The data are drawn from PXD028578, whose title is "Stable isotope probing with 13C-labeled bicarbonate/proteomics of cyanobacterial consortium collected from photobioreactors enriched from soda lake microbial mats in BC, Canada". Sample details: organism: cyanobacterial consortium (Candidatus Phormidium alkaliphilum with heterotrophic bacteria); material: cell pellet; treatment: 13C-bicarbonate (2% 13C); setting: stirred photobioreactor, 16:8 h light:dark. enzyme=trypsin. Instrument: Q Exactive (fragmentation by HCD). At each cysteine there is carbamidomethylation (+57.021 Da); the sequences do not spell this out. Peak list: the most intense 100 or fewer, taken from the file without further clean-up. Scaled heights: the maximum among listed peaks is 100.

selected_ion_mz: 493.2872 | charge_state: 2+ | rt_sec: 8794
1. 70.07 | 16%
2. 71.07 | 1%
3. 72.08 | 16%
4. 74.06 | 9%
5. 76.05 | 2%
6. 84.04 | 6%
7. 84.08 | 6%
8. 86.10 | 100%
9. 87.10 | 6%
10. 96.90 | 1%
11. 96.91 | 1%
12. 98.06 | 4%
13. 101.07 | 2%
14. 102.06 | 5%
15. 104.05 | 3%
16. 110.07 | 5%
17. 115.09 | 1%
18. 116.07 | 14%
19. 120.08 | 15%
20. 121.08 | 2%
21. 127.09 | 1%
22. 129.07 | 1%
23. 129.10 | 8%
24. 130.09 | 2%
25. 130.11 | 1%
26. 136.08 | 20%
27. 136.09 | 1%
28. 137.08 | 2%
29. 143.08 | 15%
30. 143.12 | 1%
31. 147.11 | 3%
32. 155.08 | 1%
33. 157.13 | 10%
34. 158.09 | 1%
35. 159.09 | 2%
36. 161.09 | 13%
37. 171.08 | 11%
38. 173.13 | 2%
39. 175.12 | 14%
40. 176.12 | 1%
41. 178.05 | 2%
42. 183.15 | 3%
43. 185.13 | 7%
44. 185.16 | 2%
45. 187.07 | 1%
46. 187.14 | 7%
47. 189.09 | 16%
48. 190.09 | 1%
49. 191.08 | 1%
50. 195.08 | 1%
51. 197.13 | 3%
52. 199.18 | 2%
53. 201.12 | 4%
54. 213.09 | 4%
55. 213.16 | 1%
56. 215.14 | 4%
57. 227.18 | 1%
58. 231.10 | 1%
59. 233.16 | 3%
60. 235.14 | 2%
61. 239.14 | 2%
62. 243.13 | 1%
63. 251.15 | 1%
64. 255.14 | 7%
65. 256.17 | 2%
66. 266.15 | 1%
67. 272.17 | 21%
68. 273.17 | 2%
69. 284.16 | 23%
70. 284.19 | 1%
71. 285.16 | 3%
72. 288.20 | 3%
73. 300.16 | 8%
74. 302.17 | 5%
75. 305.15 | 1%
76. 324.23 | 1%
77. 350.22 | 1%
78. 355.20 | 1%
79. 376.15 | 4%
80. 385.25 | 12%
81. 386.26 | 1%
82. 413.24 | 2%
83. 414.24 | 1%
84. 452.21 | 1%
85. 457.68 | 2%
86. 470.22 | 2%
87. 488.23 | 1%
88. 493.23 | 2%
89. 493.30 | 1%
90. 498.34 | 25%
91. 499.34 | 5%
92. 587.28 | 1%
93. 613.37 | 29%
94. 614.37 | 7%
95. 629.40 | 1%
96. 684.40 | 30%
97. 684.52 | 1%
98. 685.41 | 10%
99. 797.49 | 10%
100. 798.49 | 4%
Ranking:
1. STLADLIPR, 0.99
Mods: none
Molecular formula: C43H76N12O14
Monoisotopic mass: 984.5604 Da
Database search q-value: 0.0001
Neutral mass: 984.560 Da
Order taken from the database: S1-T2
Marked peaks:
y1	175.12
y2	272.17
y3	385.25
y4	498.34
y5	613.37
y6	684.40
y7	797.49
b2	189.09
b3	302.17
b5	488.23
y1-17	158.09
y2-17	255.14
b2-18	171.08
b3-18	284.16
b4-18	355.20
b5-18	470.22
a2	161.09
internal LA-28	157.13
internal LA	185.13
internal AD	187.07
internal TL-28	187.14
internal TL-18	197.13
internal LI-28	199.18
internal TL	215.14
internal LI	227.18
internal LAD	300.16
internal LIP	324.23
internal LADL	413.24
P immonium	70.07
T immonium	74.06
L/I immonium	86.10
P immonium iso1	71.07
L/I immonium iso1	87.10
y1 iso1	176.12
b2 iso1	190.09
y2 iso1	273.17
b3-18 iso1	285.16
y3 iso1	386.26
y4 iso1	499.34
y5 iso1	614.37
y6 iso1	685.41
y7 iso1	798.49